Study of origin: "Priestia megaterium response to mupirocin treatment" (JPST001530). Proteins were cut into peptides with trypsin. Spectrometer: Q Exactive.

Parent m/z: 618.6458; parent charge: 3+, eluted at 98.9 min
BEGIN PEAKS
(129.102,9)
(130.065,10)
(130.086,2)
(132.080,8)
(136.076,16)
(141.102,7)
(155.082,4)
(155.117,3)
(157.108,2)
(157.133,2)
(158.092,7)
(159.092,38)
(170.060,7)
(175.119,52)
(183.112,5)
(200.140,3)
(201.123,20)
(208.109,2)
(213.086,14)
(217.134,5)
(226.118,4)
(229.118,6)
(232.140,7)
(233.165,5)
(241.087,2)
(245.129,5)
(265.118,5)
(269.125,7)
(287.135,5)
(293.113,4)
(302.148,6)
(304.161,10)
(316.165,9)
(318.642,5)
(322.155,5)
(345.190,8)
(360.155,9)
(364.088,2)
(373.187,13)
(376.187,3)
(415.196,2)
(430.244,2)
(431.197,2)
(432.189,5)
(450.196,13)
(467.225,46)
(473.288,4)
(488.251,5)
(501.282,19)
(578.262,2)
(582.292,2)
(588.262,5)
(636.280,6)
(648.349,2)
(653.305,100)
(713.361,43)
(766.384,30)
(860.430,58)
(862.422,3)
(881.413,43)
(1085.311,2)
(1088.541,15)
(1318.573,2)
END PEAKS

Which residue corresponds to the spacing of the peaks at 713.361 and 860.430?
gap=147.069; residue=phenylalanine (F); residue mass=147.068

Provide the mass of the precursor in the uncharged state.
Result 1852.916 Da; calc: (m/z − 1.00728) × 3.

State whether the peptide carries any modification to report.
Nope.

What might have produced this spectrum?
KGPFAPDFIDIWYER, probability 0.99

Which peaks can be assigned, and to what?
653.305 y(4) | 860.430 b(8) | 175.119 y(1) | 467.225 y(3) | 881.413 y(6) | 713.361 b(7) | 159.092 imm(W) | 766.384 y(5) | 201.123 ID-CO internal | 501.282 b(5) | 136.076 imm(Y) | 1088.541 b(10) | 213.086 PD internal | 373.187 GPFA internal | 450.196 y(3)-NH3 | 304.161 y(2) | 316.165 PFA internal | 360.155 PDF internal | 158.092 y(1)-NH3 | 636.280 y(4)-NH3 | 229.118 ID internal | 302.148 GPF internal | 287.135 y(2)-NH3 | 265.118 YE-CO internal | 318.642 y(4)-NH3++ | 588.262 PDFID internal | 245.129 PF internal | 217.134 PF-CO internal | 293.113 YE internal | 155.082 GP internal | 473.288 a(5) | 376.187 DFI internal | 578.262 DIWY internal | 430.244 b(4) | 415.196 DIW internal | 157.108 y(1)-H2O

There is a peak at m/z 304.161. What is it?
m/z: 304.161 | Ion: y(2) | Description: the last 2 residues (ER), charge 1+